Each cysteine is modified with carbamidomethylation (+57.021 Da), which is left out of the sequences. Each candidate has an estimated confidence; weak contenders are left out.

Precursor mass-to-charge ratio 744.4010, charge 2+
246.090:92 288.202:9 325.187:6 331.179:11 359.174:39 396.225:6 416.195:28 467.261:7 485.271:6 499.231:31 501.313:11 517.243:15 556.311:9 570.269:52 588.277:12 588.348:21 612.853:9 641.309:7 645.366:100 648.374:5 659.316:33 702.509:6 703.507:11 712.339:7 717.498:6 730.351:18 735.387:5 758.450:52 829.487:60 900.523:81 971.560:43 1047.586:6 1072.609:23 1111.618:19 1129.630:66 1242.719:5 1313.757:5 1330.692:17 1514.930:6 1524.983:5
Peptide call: [Carbamyl]-MALGTAAALGSNVIR (confident, 99%)
Molecular formula: C62H110N20O20S | Calculated monoisotopic mass: 1486.7926 Da | Precursor mass error: -3.5 ppm | Source protein: Melanophilin (MLPH, Q9BV36) | Location: 285-299 | Taxon: Homo sapiens | Stretches of unproven order: N12-V13, I14-R15
Peak annotations:
246.090 92 b(2)
288.202 9 y(2)
325.187 6 unknown
331.179 11 a(3)
359.174 39 b(3)
396.225 6 unknown
416.195 28 b(4)
467.261 7 unknown
485.271 6 unknown
499.231 31 b(5)-H2O
501.313 11 y(4)
517.243 15 b(5)
556.311 9 y(12)-H2O++
570.269 52 b(6)-H2O
588.277 12 b(6)
588.348 21 y(5)
612.853 9 y(13)-H2O++
641.309 7 b(7)-H2O
645.366 100 y(6)
648.374 5 y(14)-H2O++
659.316 33 b(7)
702.509 6 unknown
703.507 11 unknown
712.339 7 b(8)-H2O
717.498 6 unknown
730.351 18 b(8)
735.387 5 unknown
758.450 52 y(7)
829.487 60 y(8)
900.523 81 y(9)
971.560 43 y(10)
1047.586 6 unknown
1072.609 23 y(11)
1111.618 19 y(12)-H2O
1129.630 66 y(12)
1242.719 5 y(13)
1313.757 5 y(14)
1330.692 17 unknown
1514.930 6 unknown
1524.983 5 unknown

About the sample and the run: Species: Homo sapiens. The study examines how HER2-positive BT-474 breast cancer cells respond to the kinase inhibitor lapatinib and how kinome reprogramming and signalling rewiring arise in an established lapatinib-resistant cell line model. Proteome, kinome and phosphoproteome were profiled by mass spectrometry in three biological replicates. Experimental condition: strain: BT-474; material: cultured breast cancer cells; extract: full proteome, hydrophilic strong anion exchange fractionation; fraction: 1. Digest: trypsin. Method used for fragmentation: HCD.